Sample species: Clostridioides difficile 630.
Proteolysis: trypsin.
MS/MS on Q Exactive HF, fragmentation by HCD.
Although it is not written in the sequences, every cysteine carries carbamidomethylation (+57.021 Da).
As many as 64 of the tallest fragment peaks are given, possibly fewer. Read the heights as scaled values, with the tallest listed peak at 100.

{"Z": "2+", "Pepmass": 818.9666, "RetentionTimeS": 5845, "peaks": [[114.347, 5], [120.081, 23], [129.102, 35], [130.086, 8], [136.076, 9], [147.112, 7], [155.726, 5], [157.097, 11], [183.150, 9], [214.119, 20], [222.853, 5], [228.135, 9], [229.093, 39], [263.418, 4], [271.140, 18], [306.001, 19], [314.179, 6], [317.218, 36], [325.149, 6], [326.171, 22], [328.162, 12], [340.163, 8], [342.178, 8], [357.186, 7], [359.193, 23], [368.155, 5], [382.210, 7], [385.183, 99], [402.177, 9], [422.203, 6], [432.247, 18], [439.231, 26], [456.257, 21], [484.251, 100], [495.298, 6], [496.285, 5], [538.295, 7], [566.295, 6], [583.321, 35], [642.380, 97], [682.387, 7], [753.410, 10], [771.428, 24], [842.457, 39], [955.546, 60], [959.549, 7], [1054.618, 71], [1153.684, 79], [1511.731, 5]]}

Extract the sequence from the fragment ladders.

The precursor m/z of 818.9666 at charge 2+ translates to a neutral mass of 1635.919 Da.

Stepping through the y ions from the C-terminus, beginning from water plus a proton (19.018):
y1 147.112: +128.094 = K
y3 317.218: +170.106 = a mass that would fit A + V, or G + L/I
y4 432.247: +115.029 = D
y6 642.380: +210.133 = a mass that would fit L/I + P
y7 771.428: +129.048 = E
y8 842.457: +71.029 = A
y9 955.546: +113.089 = L/I
y10 1054.618: +99.072 = V
y11 1153.684: +99.066 = V
End of the y ladder to MH+: 483.24 = a gap, not read here

Here is the b series, read from the N-terminus and starting from a proton (1.007):
b? 157.097: +156.090 = a mass that would fit R, or G + V
b? 271.140: +114.043 = N
b? 385.183: +114.043 = N
b? 484.251: +99.068 = V
b? 583.321: +99.070 = V
b? 682.387: +99.066 = V

Combined: <156.090>NNVVVLAE<210.133>D<170.106>K. These steps give only the mass of each gap. Any L could be I.

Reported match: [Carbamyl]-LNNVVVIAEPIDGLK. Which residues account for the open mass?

156.090 = [Carbamyl]-L (calculated 156.090)
210.133 = PI (calculated 210.137)
170.106 = GL (calculated 170.106)
The peptide's calculated mass is 1635.920 Da.

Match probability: 0.85
Explained peaks: y1 = 147.112; y3 = 317.218; y4 = 432.247; y6 = 642.380; y7 = 771.428; y8 = 842.457; y9 = 955.546; y10 = 1054.618; y11 = 1153.684; b1 = 157.097; b2 = 271.140; b3 = 385.183; b4 = 484.251; b5 = 583.321; b6 = 682.387; y1-NH3 = 130.086; y7-H2O = 753.410; b3-NH3 = 368.155; b5-NH3 = 566.295; a1 = 129.102; a3 = 357.186; a4 = 456.257; internal NV = 214.119; internal NN = 229.093; internal PID = 326.171; internal NNV = 328.162